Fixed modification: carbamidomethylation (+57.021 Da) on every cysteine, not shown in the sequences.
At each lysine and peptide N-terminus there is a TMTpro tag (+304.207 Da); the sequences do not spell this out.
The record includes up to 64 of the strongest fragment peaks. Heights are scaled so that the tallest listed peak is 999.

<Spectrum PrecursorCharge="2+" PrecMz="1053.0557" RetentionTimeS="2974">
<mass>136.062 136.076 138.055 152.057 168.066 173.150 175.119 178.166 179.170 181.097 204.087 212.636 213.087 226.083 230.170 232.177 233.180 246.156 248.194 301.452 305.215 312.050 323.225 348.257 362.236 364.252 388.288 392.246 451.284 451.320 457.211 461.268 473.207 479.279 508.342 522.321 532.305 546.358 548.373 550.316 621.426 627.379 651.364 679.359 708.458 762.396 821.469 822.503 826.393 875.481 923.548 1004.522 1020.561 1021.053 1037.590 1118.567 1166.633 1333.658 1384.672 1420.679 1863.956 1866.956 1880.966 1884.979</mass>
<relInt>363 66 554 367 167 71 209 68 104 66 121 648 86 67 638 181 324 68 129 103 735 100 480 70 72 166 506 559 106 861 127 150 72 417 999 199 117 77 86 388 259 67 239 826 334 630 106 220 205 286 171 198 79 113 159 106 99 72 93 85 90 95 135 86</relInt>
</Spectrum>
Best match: SSAEM[Oxidation]IENTNSLGK (99%)
Elemental formula: C75[13C]14H151N19[15N]4O32S | Calculated mass: 2104.0967 Da | Mass error: +0.1 ppm | Share of listed intensity explained: 57% | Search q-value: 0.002 | Protein: Zinc finger MYM-type protein 4 (Zmym4, A2A791) | Residues: 539-552 | Measured neutral mass: 2104.097 Da | Order not shown by the fragments: none
Interpreted peaks: {"508.342": "y2", "451.320": "y1", "679.359": "b4", "305.215": "intact tag", "762.396": "b5-CH4SO", "392.246": "b1", "479.279": "b2", "550.316": "b3", "708.458": "y4", "875.481": "b6-CH4SO", "621.426": "y3", "651.364": "a4", "822.503": "y5", "826.393": "b5", "522.321": "a3", "1004.522": "b7-CH4SO", "923.548": "y6", "364.252": "a1", "1037.590": "y7", "461.268": "b2-H2O", "532.305": "b3-H2O", "1021.053": "precursor-CH4SO++", "451.284": "a2", "1118.567": "b8-CH4SO", "1166.633": "y8", "1420.679": "b11-CH4SO", "1020.561": "y7-NH3", "1333.658": "b10-CH4SO"}

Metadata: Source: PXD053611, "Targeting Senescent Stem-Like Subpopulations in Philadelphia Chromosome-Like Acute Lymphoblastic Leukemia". The sample was prepared from Mus musculus. Sample conditions: run type: fraction series; material: leukemia cells from xenograft; health: CRLF2-rearranged Ph-like B-cell acute lymphoblastic leukemia; treatment: ruxolitinib in vivo; extract: TiO2 phosphopeptide enrichment; mixed channels: ruxolitinib 0, 3, 7, 28, 56 days in two xenograft models; fraction: 18. Cleavage enzyme: trypsin. MS/MS on Q Exactive HF, fragmentation by HCD.